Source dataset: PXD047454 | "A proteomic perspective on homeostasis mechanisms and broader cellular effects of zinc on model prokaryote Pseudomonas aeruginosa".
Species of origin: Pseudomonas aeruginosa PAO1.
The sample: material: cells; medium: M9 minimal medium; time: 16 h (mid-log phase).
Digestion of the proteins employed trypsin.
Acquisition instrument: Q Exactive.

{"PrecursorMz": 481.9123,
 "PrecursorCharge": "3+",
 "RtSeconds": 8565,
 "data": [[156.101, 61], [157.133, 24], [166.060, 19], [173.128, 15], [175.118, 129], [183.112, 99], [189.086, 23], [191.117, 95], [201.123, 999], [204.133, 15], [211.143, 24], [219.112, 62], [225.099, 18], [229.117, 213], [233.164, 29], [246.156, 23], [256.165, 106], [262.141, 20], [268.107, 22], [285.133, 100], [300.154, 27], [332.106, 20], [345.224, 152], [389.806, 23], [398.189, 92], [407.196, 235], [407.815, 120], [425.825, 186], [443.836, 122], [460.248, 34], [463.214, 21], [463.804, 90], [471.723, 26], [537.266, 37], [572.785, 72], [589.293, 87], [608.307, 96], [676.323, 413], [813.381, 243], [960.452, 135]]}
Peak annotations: y1 +R = 175.118, y2 +A = 246.156, y3 +V = 345.224, y4 +D = 460.248, y5 +E = 589.293, y6 +S = 676.323, y7 +H = 813.381, y7^2+ = 407.196, y8 +F = 960.452, y9^2+ +L = 537.266, y10^2+ +A = 572.785, y11^2+ +A = 608.307, b2 +DL = 229.117, b3 +A = 300.154, y7-18^2+ = 398.189, y8-18^2+ = 471.723, a2 = 201.123, int(HS) = 225.099, int(LAA) = 256.165, int(FH) = 285.133, int(SED) = 332.106
Best candidate: DLAALFHSEDVAR (99%)
Chemical formula: C63H98N18O21; Intensity explained: 75%; Cleavages seen: 11 of 12; Source protein: Probable transcriptional regulator (PA2957, Q9HZP1); Location: 71-83